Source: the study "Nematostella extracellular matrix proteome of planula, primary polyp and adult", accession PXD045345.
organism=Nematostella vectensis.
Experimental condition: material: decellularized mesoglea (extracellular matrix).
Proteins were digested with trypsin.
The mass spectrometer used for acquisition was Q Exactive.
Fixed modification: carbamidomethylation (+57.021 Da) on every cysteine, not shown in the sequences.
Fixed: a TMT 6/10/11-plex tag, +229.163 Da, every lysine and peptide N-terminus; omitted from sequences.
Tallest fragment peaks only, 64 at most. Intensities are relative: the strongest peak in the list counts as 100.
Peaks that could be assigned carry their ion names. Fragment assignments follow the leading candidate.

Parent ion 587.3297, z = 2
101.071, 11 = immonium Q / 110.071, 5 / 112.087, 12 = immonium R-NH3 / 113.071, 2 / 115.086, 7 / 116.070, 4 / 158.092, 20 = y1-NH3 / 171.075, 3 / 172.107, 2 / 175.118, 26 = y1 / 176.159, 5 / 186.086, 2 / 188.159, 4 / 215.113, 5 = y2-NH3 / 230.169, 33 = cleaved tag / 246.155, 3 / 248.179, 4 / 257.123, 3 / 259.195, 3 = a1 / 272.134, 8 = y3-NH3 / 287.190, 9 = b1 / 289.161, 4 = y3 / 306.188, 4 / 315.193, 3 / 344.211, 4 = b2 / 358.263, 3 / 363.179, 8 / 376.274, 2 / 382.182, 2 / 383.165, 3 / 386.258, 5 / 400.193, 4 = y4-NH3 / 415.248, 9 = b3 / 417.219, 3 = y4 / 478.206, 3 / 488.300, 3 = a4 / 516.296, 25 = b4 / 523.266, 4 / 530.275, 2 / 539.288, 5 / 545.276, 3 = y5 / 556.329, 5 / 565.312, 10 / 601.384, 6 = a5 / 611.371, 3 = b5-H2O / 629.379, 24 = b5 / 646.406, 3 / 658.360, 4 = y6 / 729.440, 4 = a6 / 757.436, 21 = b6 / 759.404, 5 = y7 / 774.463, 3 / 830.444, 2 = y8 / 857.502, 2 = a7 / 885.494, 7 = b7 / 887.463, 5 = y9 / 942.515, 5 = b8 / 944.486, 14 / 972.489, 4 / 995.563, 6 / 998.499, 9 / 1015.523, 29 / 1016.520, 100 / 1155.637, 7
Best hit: GGATLQQGGR
Assignment confidence: 99%
Mods: only the fixed ones | Formula: C45[13C]4H85N16[15N]O16 | Matched intensity: 49% | Bond coverage: 9 of 9 | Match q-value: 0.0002 | Protein: Ig-like domain-containing protein (NEMVEDRAFT_v1g134128, A7SVH6)